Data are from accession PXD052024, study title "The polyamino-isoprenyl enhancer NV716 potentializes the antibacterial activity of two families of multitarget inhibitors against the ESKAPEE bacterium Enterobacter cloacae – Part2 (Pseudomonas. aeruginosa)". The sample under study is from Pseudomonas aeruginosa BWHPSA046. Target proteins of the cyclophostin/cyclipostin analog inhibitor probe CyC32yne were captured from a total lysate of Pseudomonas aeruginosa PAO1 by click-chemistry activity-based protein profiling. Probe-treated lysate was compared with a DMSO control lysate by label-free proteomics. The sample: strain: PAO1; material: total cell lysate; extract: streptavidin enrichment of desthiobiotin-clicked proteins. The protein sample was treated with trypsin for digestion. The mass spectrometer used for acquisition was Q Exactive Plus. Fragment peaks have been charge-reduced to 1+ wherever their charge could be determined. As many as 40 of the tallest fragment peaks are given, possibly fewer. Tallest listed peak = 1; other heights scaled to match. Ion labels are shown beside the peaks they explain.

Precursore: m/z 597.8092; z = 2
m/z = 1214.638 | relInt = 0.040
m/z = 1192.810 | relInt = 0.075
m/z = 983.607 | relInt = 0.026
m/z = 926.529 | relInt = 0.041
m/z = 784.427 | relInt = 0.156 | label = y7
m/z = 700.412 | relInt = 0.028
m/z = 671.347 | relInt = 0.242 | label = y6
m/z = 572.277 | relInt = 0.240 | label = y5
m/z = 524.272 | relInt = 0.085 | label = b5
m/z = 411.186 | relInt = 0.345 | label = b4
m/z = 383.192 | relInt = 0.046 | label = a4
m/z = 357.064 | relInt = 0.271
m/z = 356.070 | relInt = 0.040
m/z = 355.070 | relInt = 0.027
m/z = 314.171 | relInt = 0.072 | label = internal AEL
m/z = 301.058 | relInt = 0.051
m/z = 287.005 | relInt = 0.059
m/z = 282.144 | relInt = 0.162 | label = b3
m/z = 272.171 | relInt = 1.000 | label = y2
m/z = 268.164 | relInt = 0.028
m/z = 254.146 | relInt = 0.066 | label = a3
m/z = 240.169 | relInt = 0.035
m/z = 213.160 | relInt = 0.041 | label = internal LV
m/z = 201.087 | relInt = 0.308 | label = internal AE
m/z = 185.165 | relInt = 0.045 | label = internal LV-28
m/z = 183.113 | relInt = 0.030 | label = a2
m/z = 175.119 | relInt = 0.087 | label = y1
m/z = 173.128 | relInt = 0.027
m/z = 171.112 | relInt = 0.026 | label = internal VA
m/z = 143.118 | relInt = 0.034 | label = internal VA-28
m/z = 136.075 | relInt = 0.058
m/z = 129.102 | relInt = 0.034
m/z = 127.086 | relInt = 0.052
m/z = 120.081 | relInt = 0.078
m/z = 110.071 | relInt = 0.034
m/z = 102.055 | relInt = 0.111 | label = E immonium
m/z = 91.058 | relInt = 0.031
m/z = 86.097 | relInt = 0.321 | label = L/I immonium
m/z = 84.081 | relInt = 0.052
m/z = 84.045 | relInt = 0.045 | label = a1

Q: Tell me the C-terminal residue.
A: Arginine (R).

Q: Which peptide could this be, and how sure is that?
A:
1. [Gln->pyro-Glu]-QVAELVNADPR - 99%

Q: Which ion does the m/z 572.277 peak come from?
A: Assignment for m/z 572.277: y5, i.e. the last 5 residues (NADPR), charge 1+.